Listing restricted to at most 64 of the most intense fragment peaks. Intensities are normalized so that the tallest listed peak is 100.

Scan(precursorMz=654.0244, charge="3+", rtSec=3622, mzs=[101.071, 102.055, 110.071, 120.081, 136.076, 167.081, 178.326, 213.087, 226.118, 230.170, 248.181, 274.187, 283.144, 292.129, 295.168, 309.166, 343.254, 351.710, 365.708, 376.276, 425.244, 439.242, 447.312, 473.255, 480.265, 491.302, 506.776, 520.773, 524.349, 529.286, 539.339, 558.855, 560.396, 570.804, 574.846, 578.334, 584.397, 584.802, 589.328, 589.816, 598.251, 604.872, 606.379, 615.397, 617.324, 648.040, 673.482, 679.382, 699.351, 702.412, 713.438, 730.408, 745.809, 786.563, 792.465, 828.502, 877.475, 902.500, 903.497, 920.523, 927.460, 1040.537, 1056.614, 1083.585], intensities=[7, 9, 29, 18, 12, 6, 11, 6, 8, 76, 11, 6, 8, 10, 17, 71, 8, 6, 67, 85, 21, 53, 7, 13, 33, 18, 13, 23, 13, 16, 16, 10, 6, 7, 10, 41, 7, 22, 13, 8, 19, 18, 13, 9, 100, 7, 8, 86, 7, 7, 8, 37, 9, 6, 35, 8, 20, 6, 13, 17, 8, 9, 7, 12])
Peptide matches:
1. [+229.1629]-SYHIFYQITSN[+0.9840]K[+229.1629]	confident, 99%
Formula: C86[13C]8H140N18[15N]2O25
Theoretical neutral mass: 1959.0508 Da
Matched intensity: 71%
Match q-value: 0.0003
Neutral mass: 1959.051 Da
Peak assignments: 101.071: immonium Q | 110.071: immonium H | 120.081: immonium F | 136.076: immonium Y | 230.170: tag ion | 292.129: int. YQ | 309.166: b3^2 | 365.708: b4^2 | 376.276: y1 | 439.242: b5^2 | 480.265: b2 | 491.302: y2 | 520.773: b6^2 | 578.334: y3 | 584.802: b7^2 | 589.328: a3 | 617.324: b3 | 679.382: y4 | 702.412: a4 | 730.408: b4 | 792.465: y5 | 877.475: b5 | 903.497: y6-17 | 920.523: y6 | 1040.537: b6 | 1083.585: y7

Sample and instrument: In terms of species, the sample is from Mus musculus. The digestion used trypsin. Measurements were performed with Orbitrap Fusion Lumos as the instrument.